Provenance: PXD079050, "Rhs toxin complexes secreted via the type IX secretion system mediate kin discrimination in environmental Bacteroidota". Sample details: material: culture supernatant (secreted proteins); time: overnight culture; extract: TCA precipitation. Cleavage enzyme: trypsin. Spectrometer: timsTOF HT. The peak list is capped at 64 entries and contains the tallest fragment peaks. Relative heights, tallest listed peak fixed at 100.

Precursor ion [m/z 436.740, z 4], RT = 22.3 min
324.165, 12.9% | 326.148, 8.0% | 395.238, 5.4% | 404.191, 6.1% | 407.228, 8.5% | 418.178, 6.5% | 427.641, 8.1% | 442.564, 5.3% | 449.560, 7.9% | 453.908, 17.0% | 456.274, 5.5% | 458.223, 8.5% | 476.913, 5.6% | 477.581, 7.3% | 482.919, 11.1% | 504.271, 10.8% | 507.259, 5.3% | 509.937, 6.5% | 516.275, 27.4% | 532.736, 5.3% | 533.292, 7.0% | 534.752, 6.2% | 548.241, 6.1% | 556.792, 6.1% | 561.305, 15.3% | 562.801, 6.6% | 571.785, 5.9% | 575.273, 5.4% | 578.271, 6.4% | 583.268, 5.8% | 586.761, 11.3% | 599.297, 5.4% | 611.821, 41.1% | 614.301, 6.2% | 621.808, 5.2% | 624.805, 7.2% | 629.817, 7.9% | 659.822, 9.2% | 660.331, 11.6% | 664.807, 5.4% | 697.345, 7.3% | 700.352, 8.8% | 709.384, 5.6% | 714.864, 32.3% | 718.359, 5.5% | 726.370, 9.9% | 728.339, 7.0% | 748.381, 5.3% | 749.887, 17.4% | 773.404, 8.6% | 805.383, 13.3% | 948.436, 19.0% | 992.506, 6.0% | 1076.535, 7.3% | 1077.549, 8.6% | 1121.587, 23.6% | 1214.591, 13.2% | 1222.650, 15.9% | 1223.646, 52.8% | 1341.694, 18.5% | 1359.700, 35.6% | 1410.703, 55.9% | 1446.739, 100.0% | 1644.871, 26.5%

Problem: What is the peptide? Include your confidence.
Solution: VVVSHTGIFRDEEKK, probability 0.99

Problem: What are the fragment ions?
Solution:
324.165	int. VSH
326.148	int. SHT
453.908	y11+++
482.919	y12+++
516.275	y4-NH3
533.292	y4
561.305	y9++
611.821	y10++
714.864	y12-H2O++
726.370	b13-H2O++
773.404	y13++
1121.587	y9
1222.650	y10
1341.694	y11-H2O
1359.700	y11
1446.739	y12
1644.871	y14

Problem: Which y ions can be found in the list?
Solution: y4, y9, y10, y11, y12, y13 and y14.

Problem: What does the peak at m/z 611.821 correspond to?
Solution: m/z 611.821: y10++, the last 10 residues (TGIFRDEEKK), charge 2+.

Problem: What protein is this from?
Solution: Small ribosomal subunit protein bS1 (D1631_12990, A0A3M7L991), residues 543 to 557.

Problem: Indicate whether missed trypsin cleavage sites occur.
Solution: missed=2; after R10 and K14.